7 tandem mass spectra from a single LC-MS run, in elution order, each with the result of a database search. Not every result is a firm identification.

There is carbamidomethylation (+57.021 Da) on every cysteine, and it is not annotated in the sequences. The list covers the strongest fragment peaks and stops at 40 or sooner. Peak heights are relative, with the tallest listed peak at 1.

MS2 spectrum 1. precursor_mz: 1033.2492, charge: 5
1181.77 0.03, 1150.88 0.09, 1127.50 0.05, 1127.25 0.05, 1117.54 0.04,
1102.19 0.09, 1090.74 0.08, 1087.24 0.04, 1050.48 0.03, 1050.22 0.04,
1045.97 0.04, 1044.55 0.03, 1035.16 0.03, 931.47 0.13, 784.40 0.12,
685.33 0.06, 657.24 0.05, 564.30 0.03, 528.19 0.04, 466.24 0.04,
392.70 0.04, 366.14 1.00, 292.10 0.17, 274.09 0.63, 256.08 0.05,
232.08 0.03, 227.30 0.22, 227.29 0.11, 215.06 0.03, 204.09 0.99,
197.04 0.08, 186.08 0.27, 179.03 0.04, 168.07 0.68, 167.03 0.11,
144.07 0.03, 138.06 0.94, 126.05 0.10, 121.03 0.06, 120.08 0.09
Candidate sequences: none found

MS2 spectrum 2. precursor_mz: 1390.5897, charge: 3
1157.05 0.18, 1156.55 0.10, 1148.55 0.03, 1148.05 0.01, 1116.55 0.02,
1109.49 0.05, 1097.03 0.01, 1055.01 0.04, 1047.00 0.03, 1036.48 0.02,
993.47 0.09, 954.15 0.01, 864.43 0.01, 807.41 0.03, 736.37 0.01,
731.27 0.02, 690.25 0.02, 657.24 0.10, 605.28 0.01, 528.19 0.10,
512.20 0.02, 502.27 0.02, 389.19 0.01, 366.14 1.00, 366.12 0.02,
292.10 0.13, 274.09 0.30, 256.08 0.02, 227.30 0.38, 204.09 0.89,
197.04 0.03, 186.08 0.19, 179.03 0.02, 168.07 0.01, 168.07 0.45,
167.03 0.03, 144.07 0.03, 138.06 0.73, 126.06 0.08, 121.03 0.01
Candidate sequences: no reliable match

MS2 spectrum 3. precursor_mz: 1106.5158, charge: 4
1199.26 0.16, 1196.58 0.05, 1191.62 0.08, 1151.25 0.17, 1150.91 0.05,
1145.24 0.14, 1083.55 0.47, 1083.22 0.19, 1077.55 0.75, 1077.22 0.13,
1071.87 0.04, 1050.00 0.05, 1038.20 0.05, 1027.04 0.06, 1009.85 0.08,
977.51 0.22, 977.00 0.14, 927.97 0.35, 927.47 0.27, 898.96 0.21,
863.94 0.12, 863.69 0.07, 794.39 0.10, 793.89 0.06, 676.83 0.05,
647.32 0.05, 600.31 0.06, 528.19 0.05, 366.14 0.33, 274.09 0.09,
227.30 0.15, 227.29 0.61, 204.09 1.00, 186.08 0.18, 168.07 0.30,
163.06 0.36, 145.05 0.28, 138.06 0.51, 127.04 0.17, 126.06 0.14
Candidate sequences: no confident match

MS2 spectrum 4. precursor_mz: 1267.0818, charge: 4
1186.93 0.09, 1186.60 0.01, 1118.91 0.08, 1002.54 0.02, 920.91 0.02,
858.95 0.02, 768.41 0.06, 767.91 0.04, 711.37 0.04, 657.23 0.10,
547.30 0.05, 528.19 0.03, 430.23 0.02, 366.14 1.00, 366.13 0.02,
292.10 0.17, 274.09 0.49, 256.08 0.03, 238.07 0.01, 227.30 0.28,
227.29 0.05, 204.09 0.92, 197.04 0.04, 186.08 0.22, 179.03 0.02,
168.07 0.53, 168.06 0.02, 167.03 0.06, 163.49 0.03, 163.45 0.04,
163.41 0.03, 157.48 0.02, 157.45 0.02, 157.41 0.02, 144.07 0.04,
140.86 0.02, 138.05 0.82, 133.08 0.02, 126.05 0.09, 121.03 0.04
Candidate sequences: unassigned

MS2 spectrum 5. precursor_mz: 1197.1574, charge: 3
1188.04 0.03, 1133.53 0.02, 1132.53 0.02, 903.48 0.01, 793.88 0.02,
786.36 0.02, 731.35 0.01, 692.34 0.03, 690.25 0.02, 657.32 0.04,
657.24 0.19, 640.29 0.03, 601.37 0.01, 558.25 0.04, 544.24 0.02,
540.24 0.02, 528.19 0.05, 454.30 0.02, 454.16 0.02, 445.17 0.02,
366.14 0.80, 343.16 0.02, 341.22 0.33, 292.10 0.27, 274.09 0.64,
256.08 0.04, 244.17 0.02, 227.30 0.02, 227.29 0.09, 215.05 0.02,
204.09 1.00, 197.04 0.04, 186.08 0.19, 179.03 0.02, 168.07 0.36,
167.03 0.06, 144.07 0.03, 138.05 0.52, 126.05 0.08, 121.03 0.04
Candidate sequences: unidentified

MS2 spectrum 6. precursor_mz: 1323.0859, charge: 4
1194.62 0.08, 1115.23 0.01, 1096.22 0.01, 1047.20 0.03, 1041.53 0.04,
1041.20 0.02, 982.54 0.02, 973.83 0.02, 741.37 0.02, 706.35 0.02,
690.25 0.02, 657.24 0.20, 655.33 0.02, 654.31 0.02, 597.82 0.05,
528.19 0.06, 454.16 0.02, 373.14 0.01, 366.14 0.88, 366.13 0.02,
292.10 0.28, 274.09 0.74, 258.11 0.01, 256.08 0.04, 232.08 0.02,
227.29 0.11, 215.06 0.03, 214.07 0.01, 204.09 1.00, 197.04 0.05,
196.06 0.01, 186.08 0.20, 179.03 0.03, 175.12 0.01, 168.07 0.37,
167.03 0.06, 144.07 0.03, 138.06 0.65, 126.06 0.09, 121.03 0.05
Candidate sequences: unassigned

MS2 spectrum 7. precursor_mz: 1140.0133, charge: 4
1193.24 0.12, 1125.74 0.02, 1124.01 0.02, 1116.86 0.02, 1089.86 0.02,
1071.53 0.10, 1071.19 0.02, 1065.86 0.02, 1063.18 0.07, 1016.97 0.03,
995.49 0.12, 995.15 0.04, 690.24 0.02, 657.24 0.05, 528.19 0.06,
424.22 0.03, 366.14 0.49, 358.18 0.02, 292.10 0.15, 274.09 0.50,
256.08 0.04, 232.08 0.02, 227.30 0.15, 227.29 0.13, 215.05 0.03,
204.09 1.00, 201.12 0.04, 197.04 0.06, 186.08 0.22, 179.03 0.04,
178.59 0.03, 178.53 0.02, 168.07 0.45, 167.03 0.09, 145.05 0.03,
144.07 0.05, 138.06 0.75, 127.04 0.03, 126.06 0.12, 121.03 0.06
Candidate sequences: unassigned

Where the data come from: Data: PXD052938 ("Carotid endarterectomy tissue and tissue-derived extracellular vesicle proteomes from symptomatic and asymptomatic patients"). The sample is from Homo sapiens. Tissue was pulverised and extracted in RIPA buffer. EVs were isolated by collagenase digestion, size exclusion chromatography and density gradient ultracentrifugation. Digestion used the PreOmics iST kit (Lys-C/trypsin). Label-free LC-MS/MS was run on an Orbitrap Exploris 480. Peptides were produced with trypsin as the protease. Instrument and fragmentation method: Orbitrap Exploris 480, HCD.